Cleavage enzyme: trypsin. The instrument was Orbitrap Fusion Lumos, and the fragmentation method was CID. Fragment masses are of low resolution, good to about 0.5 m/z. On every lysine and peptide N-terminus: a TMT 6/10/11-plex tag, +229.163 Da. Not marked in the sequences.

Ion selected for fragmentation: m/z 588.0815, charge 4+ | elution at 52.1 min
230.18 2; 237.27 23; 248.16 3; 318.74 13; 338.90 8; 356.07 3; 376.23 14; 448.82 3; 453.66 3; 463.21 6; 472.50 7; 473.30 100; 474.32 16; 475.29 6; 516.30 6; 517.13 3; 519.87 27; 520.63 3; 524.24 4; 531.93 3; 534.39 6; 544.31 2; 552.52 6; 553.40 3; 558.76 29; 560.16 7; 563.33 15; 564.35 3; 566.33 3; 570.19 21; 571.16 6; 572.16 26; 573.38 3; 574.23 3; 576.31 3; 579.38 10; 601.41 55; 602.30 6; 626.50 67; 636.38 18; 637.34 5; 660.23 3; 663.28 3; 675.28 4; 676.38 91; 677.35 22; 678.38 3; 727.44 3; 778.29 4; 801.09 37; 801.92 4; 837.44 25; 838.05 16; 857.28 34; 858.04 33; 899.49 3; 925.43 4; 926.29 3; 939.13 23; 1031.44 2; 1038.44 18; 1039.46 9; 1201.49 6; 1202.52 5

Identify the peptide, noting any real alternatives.
YGLIPEEFFQFLYPK (prob. 99%)

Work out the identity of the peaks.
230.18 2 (?); 237.27 23 (y2²⁺); 248.16 3 (?); 318.74 13 (y3²⁺); 338.90 8 (b4²⁺); 356.07 3 (?); 376.23 14 (y1); 448.82 3 (y5²⁺); 453.66 3 (?); 463.21 6 (?); 472.50 7 (?); 473.30 100 (y2); 474.32 16 (y2 isotope); 475.29 6 (?); 516.30 6 (b7²⁺); 517.13 3 (?); 519.87 27 (?); 520.63 3 (?); 524.24 4 (?); 531.93 3 (?); 534.39 6 (?); 544.31 2 (?); 552.52 6 (?); 553.40 3 (?); 558.76 29 (?); 560.16 7 (?); 563.33 15 (b3); 564.35 3 (b3 isotope); 566.33 3 (?); 570.19 21 (?); 571.16 6 (?); 572.16 26 (?); 573.38 3 (?); 574.23 3 (?); 576.31 3 (?); 579.38 10 (?); 601.41 55 (?); 602.30 6 (?); 626.50 67 (?); 636.38 18 (y3); 637.34 5 (y3 isotope); 660.23 3 (?); 663.28 3 (?); 675.28 4 (?); 676.38 91 (b4); 677.35 22 (b4 isotope); 678.38 3 (?); 727.44 3 (b10²⁺); 778.29 4 (?); 801.09 37 (b11²⁺); 801.92 4 (?); 837.44 25 (y11²⁺); 838.05 16 (?); 857.28 34 (b12²⁺); 858.04 33 (?); 899.49 3 (?); 925.43 4 (?); 926.29 3 (?); 939.13 23 (b13²⁺); 1031.44 2 (b7); 1038.44 18 (?); 1039.46 9 (?); 1201.49 6 (?); 1202.52 5 (?)

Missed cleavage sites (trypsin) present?
None.

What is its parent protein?
ATP synthase peripheral stalk subunit b, mitochondrial (ATP5PB, P24539), residues 56 to 70.

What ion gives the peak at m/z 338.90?
The identity of the m/z 338.90 peak is b4²⁺: the first 4 residues (YGLI), charge 2+.

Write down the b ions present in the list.
b3, b4, b7, b10, b11, b12 and b13.